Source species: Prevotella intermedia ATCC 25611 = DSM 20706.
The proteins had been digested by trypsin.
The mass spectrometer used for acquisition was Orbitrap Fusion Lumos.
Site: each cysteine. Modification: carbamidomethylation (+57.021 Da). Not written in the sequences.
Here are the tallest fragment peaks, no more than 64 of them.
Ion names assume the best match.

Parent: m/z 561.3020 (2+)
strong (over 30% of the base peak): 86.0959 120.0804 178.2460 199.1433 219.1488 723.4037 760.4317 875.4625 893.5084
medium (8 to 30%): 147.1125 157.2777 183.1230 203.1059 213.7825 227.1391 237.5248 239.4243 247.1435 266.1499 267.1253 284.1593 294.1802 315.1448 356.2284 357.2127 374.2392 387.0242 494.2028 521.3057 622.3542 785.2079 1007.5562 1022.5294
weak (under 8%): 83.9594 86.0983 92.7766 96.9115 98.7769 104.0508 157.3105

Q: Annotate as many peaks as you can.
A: immonium L/I at 86.0959 | immonium F at 120.0804 | y1 at 147.1125 | a2 at 219.1488 | b2 at 247.1435 | int(WQ) at 315.1448 | y3-H2O at 356.2284 | y3-NH3 at 357.2127 | y3 at 374.2392 | y6 at 760.4317 | y7 at 875.4625 | y8 at 1022.5294

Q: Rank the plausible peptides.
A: VFDSIWQVK
Match confidence: firm

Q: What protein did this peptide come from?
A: Uncharacterized protein (CTM46_11030, A0A2D3LNS7), residues 140 to 148 (other genes whose proteins hold it: 11).

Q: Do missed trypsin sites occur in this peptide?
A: Count: 0.

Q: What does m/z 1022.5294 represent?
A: m/z 1022.5294 is y8: the last 8 residues (FDSIWQVK), charge 1+.